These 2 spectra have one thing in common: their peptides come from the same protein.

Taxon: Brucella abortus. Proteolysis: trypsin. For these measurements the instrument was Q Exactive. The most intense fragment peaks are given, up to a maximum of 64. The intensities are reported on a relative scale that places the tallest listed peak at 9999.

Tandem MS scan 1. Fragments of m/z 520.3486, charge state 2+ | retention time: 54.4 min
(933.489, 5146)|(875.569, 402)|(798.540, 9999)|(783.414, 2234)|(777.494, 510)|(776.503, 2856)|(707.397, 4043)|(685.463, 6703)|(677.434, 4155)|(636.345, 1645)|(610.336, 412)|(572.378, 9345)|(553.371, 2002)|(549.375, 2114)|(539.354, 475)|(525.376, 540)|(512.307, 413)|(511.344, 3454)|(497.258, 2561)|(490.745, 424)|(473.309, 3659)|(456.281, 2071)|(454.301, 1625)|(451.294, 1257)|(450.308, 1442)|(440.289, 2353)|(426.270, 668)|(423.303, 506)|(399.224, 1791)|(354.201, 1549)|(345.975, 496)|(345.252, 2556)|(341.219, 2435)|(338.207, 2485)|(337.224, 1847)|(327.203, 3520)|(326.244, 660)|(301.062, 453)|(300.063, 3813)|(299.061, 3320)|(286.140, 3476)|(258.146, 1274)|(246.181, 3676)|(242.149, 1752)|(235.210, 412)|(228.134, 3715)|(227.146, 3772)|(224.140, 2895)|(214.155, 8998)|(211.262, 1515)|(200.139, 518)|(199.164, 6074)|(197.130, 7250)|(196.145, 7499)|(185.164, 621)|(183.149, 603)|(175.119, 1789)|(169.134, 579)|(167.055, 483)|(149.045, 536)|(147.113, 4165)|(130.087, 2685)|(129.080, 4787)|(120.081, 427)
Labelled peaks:
| m/z | ion |
|---|---|
| 130.09 | y1-NH3 |
| 147.11 | y1 |
| 200.14 | int VQ-CO |
| 214.16 | a2 |
| 224.14 | b2-H2O |
| 228.13 | int VQ |
| 242.15 | b2 |
| 246.18 | y2 |
| 326.24 | int LLV |
| 327.20 | int VQV |
| 337.22 | b3-H2O |
| 338.21 | b3-NH3 |
| 341.22 | int LVQ |
| 345.25 | y3 |
| 426.27 | int VQVV |
| 440.29 | int LVQV |
| 450.31 | b4-H2O |
| 451.29 | b4-NH3 |
| 454.30 | int LLVQ |
| 456.28 | y4-NH3 |
| 473.31 | y4 |
| 511.34 | parent-H2O++ |
| 549.38 | b5-H2O |
| 572.38 | y5 |
| 677.43 | b6-H2O |
| 685.46 | y6 |
| 776.50 | b7-H2O |
| 777.49 | b7-NH3 |
| 798.54 | y7 |
| 875.57 | b8-H2O |
Peptide: QILLVQVVK
Confidence: 0.99
Likely co-fragmented peptide: IIDGIIPEPLGGAHR, charge 3, m/z 519.96; its peaks: y1 175.12, b4 399.22, y5 497.26, b5 512.31, y7 707.40, y9 933.49

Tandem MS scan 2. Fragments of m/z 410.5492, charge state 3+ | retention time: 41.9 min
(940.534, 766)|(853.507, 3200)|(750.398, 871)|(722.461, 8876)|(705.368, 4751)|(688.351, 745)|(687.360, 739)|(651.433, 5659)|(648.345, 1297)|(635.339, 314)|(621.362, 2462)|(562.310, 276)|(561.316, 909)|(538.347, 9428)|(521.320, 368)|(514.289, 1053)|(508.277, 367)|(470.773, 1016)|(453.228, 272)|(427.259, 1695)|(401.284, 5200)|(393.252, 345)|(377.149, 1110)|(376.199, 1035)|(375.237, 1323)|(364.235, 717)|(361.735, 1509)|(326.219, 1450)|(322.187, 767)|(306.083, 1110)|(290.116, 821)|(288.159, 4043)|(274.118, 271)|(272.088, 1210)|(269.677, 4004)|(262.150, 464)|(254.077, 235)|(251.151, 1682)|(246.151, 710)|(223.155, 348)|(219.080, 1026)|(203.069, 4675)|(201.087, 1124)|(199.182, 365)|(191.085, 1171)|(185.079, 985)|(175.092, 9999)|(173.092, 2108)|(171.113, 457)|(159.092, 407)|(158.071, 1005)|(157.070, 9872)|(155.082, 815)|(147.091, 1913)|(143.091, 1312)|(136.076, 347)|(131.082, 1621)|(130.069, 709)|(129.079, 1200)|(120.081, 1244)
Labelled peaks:
| m/z | ion |
|---|---|
| 191.09 | int SM-CO |
| 203.07 | b2 |
| 219.08 | int SM |
| 223.16 | int LH-CO |
| 251.15 | int LH |
| 269.68 | y4++ |
| 272.09 | b3-H2O |
| 290.12 | int SMA |
| 322.19 | int ALH |
| 326.22 | y5++ |
| 361.74 | y6++ |
| 364.24 | int LHI |
| 377.15 | int SSMA |
| 401.28 | y3 |
| 427.26 | y7++ |
| 453.23 | int MALH |
| 470.77 | y8++ |
| 514.29 | y9++ |
| 521.32 | y4-NH3 |
| 538.35 | y4 |
| 651.43 | y5 |
| 722.46 | y6 |
| 853.51 | y7 |
| 940.53 | y8 |
Peptide: SDSSMALHIIR
Confidence: 0.99
Likely co-fragmented peptide: AELDFVK, charge 2, m/z 411.22; its peaks: b2 201.09, y3 393.25, y4 508.28, y5 621.36, y6 750.40

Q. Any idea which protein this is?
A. Ribonuclease E (rne, Q57DJ7).

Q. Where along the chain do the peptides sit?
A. QILLVQVVK (226-234), SDSSMALHIIR (543-553).

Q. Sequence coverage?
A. Coverage = 20/922 residues = 2%.